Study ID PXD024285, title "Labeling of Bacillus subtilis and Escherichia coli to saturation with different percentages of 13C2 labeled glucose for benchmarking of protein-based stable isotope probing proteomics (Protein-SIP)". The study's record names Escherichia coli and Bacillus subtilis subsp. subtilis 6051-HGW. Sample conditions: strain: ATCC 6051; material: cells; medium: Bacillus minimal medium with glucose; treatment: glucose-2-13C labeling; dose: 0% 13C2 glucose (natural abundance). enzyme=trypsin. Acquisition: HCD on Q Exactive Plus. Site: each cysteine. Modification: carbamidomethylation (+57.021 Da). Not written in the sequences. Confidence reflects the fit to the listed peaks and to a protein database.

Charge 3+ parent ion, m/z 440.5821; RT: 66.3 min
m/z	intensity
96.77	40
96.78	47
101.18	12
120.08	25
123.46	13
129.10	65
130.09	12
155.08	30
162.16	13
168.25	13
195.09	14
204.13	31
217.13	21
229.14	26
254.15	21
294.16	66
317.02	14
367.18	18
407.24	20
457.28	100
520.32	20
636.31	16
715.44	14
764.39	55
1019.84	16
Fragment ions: 204.13 = y2 +GK, 457.28 = y5 +PGV, 229.14 = y5++, 195.09 = b2 +GH, 294.16 = b3 +V, 407.24 = b4 +L, 520.32 = b5 +L, 764.39 = b7 +ED, 129.10 = y1-H2O, 130.09 = y1-NH3, 155.08 = int. PG, 254.15 = int. VPG
Candidate: GHVLLEDVPGVGK
Estimated probability: 0.99
Chemical formula: C59H98N16O18
Precursor error: -0.0 ppm
Cleavages seen: 7 of 12
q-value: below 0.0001
Protein's organism: Bacillus subtilis
Observed mass: 1318.724 Da
Residues the ladder does not order: G1-H2, E6-D7, P9-V11, G12-K13